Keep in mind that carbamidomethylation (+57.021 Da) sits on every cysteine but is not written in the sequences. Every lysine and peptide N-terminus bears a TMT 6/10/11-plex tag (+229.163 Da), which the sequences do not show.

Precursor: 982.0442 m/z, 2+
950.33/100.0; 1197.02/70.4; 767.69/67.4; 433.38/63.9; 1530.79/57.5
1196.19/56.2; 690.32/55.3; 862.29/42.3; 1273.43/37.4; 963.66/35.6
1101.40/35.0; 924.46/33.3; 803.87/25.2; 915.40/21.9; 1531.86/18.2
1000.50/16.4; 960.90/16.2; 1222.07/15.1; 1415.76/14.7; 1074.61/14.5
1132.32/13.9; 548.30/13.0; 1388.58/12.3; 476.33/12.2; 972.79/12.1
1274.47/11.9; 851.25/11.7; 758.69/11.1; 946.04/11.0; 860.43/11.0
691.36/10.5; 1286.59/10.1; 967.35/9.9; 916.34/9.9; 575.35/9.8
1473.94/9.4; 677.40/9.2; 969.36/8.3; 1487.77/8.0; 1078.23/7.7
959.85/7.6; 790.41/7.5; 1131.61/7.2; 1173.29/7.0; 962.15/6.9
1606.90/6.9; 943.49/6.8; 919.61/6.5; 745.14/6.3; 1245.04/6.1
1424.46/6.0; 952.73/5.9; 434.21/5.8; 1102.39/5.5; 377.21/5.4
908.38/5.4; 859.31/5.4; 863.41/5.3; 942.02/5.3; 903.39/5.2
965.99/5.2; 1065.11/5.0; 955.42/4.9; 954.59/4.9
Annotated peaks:
433.38: y(2) +GK
548.30: y(3) +N[+0.9840]
677.40: y(4) +E
790.41: y(5) +I
903.39: y(6) +L
1000.50: y(7) +P
1101.40: y(8) +T
1273.43: y(10) +GD
1388.58: y(11) +D
1487.77: y(12) +V
377.21: b(1) +F
476.33: b(2) +V
575.35: b(3) +V
690.32: b(4) +D
862.29: b(6) +GD
963.66: b(7) +T
1286.59: b(10) +PLI
1415.76: b(11) +E
1530.79: b(12) +N[+0.9840]
972.79: precursor-H2O^2
434.21: y(2) iso1
691.36: b(4) iso1
863.41: b(6) iso1
1102.39: y(8) iso1
1274.47: y(10) iso1
1531.86: b(12) iso1
Proposed peptide: FVVDGDTPLIEN[+0.9840]GK 0.99
Modifications: deamidation on N12 | Elemental formula: C83[13C]8H145N17[15N]2O28 | Calculated mass: 1962.0716 Da | Share of listed intensity explained: 45% | Backbone bonds with an ion: 11 of 13 | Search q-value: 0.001 | Organism: Homo sapiens | Order taken from the database: G5-D6, G13-K14

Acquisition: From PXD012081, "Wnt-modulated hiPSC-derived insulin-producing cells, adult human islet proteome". Organism of origin: Homo sapiens. Experimental condition: run type: fraction series; material: hiPSC-derived pancreatic endocrine cells and adult pancreatic islets (mixed in TMT pool); extract: basic pH reversed-phase peptide fraction. Digestion: trypsin. Note that the data were acquired on Orbitrap Fusion with CID fragmentation. The fragment scans are low resolution (about ±0.5 m/z).